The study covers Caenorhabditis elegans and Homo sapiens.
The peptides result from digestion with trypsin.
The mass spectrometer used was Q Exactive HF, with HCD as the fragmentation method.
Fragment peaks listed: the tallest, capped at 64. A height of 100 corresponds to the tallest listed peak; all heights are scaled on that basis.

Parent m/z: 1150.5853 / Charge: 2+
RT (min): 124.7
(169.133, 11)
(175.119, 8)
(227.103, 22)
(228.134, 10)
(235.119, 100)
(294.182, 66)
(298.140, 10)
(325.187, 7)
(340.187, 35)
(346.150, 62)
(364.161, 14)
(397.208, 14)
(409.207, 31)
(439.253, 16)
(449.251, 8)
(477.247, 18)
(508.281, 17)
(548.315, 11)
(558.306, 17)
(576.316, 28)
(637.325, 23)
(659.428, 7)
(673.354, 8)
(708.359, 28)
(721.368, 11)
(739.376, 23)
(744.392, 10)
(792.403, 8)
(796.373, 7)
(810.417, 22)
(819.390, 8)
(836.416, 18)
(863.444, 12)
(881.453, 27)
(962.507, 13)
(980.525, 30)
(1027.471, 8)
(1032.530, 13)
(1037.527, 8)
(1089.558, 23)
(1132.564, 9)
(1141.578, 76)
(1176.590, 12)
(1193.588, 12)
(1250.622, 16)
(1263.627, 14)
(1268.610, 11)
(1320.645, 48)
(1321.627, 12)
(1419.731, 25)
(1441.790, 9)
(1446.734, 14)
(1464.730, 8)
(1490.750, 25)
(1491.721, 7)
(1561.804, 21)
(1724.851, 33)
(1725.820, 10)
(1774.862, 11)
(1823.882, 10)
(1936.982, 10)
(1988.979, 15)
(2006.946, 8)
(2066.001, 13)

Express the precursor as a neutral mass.
2299.156 Da, from (m/z − 1.00728) × 2.

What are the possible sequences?
1. HPELVYAAVGSSGPVQAEVDFK: 99%

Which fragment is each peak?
{"294.182": "y2 +FK", "409.207": "y3 +D", "508.281": "y4 +V", "637.325": "y5 +E", "708.359": "y6 +A", "836.416": "y7 +Q", "1032.530": "y9 +PV", "1089.558": "y10 +G", "1176.590": "y11 +S", "1263.627": "y12 +S", "1320.645": "y13 +G", "1419.731": "y14 +V", "1490.750": "y15 +A", "1561.804": "y16 +A", "1724.851": "y17 +Y", "1936.982": "y19 +LV", "235.119": "b2 +HP", "364.161": "b3 +E", "477.247": "b4 +L", "576.316": "b5 +V", "739.376": "b6 +Y", "810.417": "b7 +A", "881.453": "b8 +A", "980.525": "b9 +V", "1037.527": "b10 +G", "1268.610": "b13 +SSG", "1464.730": "b15 +PV", "819.390": "y7-NH3", "346.150": "b3-H2O", "558.306": "b5-H2O", "721.368": "b6-H2O", "792.403": "b7-H2O", "863.444": "b8-H2O", "962.507": "b9-H2O", "1193.588": "b12-H2O", "1250.622": "b13-H2O", "1446.734": "b15-H2O", "1774.862": "b18-H2O", "1988.979": "b20-H2O", "449.251": "a4", "1141.578": "p-H2O++", "227.103": "int(PE)", "228.134": "int(VQ)", "325.187": "int(PVQ)", "340.187": "int(PEL)", "439.253": "int(PELV)", "673.354": "int(PELVYA)"}

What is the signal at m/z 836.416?
That peak, m/z 836.416, is y7: the last 7 residues (QAEVDFK), charge 1+.

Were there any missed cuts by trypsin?
None present.

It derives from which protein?
Putative serine protease K12H4.7 (K12H4.7, P34528, Caenorhabditis elegans), residues 200 to 221.